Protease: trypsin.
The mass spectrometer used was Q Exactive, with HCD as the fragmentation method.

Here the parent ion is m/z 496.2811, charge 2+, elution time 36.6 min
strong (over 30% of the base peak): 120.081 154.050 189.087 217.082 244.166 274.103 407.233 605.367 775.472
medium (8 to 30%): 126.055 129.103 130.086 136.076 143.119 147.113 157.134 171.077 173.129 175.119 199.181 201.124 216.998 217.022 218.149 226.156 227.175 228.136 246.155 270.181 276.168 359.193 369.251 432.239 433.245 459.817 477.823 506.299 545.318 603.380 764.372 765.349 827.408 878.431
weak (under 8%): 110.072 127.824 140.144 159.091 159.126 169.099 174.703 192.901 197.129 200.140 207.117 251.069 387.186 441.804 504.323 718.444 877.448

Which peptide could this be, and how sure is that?
SEGLVVYPK [99%]

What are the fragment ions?
147.113 = y1; 244.166 = y2; 407.233 = y3; 506.299 = y4; 605.367 = y5; 718.444 = y6; 775.472 = y7; 217.082 = b2; 274.103 = b3; 387.186 = b4; 129.103 = y1-H2O; 130.086 = y1-NH3; 226.156 = y2-H2O; 189.087 = a2; 359.193 = a4; 270.181 = internal-GLV; 369.251 = internal-GLVV; 136.076 = imm(Y)

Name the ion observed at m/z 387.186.
The peak at m/z 387.186 is the ion b4, which here means the first 4 residues (SEGL), charge 1+.

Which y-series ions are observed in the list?
y1, y2, y3, y4, y5, y6 and y7.

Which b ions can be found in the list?
b2, b3 and b4.